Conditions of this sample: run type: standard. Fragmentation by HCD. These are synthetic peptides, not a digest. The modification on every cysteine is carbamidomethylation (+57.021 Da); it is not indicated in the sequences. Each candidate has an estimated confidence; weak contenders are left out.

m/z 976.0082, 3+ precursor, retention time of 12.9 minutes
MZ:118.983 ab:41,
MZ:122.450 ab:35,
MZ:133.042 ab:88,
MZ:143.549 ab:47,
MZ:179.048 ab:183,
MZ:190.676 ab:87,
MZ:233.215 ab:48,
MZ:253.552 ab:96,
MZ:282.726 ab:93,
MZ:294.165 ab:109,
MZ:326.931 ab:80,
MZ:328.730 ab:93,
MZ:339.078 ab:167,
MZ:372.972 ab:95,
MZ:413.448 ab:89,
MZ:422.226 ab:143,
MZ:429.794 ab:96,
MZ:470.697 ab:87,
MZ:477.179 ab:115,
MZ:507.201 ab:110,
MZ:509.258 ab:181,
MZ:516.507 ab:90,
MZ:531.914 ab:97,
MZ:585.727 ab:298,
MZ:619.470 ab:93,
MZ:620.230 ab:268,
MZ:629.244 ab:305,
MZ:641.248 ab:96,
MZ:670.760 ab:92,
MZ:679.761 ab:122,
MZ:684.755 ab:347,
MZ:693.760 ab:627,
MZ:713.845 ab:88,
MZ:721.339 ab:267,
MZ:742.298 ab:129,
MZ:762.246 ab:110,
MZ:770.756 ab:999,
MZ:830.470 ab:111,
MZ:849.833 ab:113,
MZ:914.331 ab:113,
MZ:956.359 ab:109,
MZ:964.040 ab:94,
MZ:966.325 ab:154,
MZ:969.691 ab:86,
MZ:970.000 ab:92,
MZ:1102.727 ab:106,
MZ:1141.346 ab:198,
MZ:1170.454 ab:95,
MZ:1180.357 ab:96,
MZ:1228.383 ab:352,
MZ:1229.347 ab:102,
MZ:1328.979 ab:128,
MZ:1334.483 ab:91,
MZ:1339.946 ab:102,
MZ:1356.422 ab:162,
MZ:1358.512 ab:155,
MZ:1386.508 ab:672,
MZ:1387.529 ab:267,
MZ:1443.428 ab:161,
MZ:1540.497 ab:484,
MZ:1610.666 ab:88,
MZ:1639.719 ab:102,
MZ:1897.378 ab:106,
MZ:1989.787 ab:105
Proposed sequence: RHQSPDCCESEPSGASGCCHSSGGCC
Certainty: almost certain, 99%
Modified residues: only the fixed ones; Calculated monoisotopic mass: 2925.0048 Da; Precursor error: -0.7 ppm; Cleavages seen: 13 of 25
Ions assigned:
MZ:118.983 ab:41 ion:none,
MZ:122.450 ab:35 ion:none,
MZ:133.042 ab:88 ion:C(cam) immonium,
MZ:143.549 ab:47 ion:none,
MZ:179.048 ab:183 ion:y1,
MZ:190.676 ab:87 ion:none,
MZ:233.215 ab:48 ion:none,
MZ:253.552 ab:96 ion:none,
MZ:282.726 ab:93 ion:none,
MZ:294.165 ab:109 ion:b2,
MZ:326.931 ab:80 ion:none,
MZ:328.730 ab:93 ion:none,
MZ:339.078 ab:167 ion:y2,
MZ:372.972 ab:95 ion:none,
MZ:413.448 ab:89 ion:none,
MZ:422.226 ab:143 ion:b3,
MZ:429.794 ab:96 ion:none,
MZ:470.697 ab:87 ion:none,
MZ:477.179 ab:115 ion:none,
MZ:507.201 ab:110 ion:none,
MZ:509.258 ab:181 ion:b4,
MZ:516.507 ab:90 ion:none,
MZ:531.914 ab:97 ion:none,
MZ:585.727 ab:298 ion:b9^2+,
MZ:619.470 ab:93 ion:none,
MZ:620.230 ab:268 ion:b10-H2O^2+,
MZ:629.244 ab:305 ion:b10^2+,
MZ:641.248 ab:96 ion:none,
MZ:670.760 ab:92 ion:none,
MZ:679.761 ab:122 ion:none,
MZ:684.755 ab:347 ion:b11-H2O^2+,
MZ:693.760 ab:627 ion:b11^2+,
MZ:713.845 ab:88 ion:none,
MZ:721.339 ab:267 ion:b6,
MZ:742.298 ab:129 ion:b12^2+,
MZ:762.246 ab:110 ion:none,
MZ:770.756 ab:999 ion:y15^2+,
MZ:830.470 ab:111 ion:none,
MZ:849.833 ab:113 ion:b15^2+,
MZ:914.331 ab:113 ion:none,
MZ:956.359 ab:109 ion:none,
MZ:964.040 ab:94 ion:none,
MZ:966.325 ab:154 ion:none,
MZ:969.691 ab:86 ion:none,
MZ:970.000 ab:92 ion:precursor-H2O^3+,
MZ:1102.727 ab:106 ion:none,
MZ:1141.346 ab:198 ion:y10,
MZ:1170.454 ab:95 ion:b9,
MZ:1180.357 ab:96 ion:none,
MZ:1228.383 ab:352 ion:y11,
MZ:1229.347 ab:102 ion:none,
MZ:1328.979 ab:128 ion:none,
MZ:1334.483 ab:91 ion:none,
MZ:1339.946 ab:102 ion:none,
MZ:1356.422 ab:162 ion:y13,
MZ:1358.512 ab:155 ion:a11,
MZ:1386.508 ab:672 ion:b11,
MZ:1387.529 ab:267 ion:none,
MZ:1443.428 ab:161 ion:y14,
MZ:1540.497 ab:484 ion:y15,
MZ:1610.666 ab:88 ion:none,
MZ:1639.719 ab:102 ion:none,
MZ:1897.378 ab:106 ion:none,
MZ:1989.787 ab:105 ion:none